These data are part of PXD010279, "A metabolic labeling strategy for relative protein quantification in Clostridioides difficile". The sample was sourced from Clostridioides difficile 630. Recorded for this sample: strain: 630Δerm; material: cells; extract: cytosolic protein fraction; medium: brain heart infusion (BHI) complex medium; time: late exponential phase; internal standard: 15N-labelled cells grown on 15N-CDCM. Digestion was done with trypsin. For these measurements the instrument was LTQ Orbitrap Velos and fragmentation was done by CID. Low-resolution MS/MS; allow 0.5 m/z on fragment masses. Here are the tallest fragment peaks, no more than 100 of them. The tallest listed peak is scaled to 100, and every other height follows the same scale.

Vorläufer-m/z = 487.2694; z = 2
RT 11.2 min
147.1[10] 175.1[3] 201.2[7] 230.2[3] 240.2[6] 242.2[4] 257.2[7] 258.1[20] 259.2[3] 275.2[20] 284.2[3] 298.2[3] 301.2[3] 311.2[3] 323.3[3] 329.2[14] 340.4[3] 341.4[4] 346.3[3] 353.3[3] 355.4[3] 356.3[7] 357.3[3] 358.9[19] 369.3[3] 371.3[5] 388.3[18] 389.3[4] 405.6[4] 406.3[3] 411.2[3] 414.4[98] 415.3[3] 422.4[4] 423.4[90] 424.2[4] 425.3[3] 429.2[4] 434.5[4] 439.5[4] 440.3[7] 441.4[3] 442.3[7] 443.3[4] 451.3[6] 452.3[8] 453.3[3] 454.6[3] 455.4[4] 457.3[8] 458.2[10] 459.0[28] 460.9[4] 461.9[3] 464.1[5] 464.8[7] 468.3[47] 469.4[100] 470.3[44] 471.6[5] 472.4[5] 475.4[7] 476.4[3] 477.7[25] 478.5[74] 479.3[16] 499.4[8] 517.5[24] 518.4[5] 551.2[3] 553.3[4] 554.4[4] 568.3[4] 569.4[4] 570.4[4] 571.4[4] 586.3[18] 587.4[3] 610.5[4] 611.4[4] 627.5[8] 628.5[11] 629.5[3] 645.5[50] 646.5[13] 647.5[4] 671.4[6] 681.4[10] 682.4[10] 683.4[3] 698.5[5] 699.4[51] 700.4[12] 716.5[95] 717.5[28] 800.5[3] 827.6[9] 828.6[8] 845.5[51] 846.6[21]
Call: GAEAQEIKK
Confidence: 0.99
Modifications: none
Formula: C41H72N12O15
Precursor error: +0.2 ppm
Fragment assignments: b8^2 or y7-H2O^2 at 414.4, y6 at 716.5, y7^2 at 423.4, precursor-H2O^2 at 478.5, y7 at 845.5, b7 at 699.4, y5 at 645.5, y8^2 at 459.0, y6 13C at 717.5, y4 at 517.5, y7 13C at 846.6, b3 at 258.1, y2 at 275.2, y6^2 at 358.9, y3 at 388.3, b6 at 586.3, b4 at 329.2, y5 13C at 646.5, b7 13C at 700.4, y5-NH3 at 628.5, b7-H2O at 681.4, y1 at 147.1, b8 or y7-H2O at 827.6, y5-H2O at 627.5, b5 at 457.3, y4-H2O at 499.4, b5-NH3 at 440.3, b3-H2O at 240.2, y6-H2O at 698.5, y3-NH3 at 371.3, y4 13C at 518.4, y3 13C at 389.3, b6-NH3 at 569.4, b6-H2O at 568.3, y5-NH3 13C at 629.5, b4-H2O at 311.2, b6 13C at 587.4, a3 at 230.2, b5-NH3 13C at 441.4